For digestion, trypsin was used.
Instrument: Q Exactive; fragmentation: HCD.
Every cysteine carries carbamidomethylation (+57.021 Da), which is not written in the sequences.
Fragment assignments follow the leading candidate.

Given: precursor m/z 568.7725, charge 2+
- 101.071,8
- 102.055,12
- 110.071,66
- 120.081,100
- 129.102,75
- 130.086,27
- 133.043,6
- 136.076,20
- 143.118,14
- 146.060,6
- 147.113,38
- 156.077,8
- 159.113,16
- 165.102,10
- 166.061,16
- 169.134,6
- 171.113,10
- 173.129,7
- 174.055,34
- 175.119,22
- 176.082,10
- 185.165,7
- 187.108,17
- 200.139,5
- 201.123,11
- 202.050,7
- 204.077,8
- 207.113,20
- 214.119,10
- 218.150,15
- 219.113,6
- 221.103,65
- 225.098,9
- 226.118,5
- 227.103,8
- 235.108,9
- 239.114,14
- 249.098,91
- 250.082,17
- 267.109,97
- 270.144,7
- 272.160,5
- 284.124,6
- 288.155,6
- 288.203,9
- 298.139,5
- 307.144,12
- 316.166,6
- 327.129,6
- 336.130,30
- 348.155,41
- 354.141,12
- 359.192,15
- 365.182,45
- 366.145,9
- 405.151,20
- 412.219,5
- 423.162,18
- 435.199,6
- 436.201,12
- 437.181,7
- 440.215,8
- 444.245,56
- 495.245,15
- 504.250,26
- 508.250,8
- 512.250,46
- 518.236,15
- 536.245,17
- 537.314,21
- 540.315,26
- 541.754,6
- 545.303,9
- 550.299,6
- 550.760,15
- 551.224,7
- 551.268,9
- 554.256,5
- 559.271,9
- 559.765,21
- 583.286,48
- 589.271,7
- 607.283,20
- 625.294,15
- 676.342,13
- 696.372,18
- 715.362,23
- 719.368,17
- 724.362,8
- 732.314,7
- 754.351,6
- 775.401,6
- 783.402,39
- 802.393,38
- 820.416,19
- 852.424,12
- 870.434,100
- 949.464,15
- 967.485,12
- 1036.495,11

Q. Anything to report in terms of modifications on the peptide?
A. Yes, it has dioxidation on W8.

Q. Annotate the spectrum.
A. y1 +K (147.113); y2 +W(diox) (365.182); y3 +F (512.250); y4 +A (583.286); y5 +L (696.372); y6 +S (783.402); y7 +S (870.434); y8^2 +H (504.250); b2 +EH (267.109); b3 +S (354.141); b5 +SL (554.256); b6 +A (625.294); y1-18 (129.102); y1-17 (130.086); y2-17 (348.155); y7-18 (852.424); y8-18^2 (495.245); b2-18 (249.098); b3-18 (336.130); b4-18 (423.162); b5-18 (536.245); b6-18 (607.283); b7-18 (754.351); a1 (102.055); a2 (239.114); p-18^2 (559.765); int SL-28 (173.129); int SL (201.123); int AF (219.113); int HS (225.098); int SSL-18 (270.144); int SLA (272.160); int SSL (288.155); int SSLA (359.192); int FW(diox) (366.145); int AFW(diox) (437.181); imm. H (110.071); imm. F (120.081)

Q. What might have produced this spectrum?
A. EHSSLAFW(diox)K (fairly confident, 90%)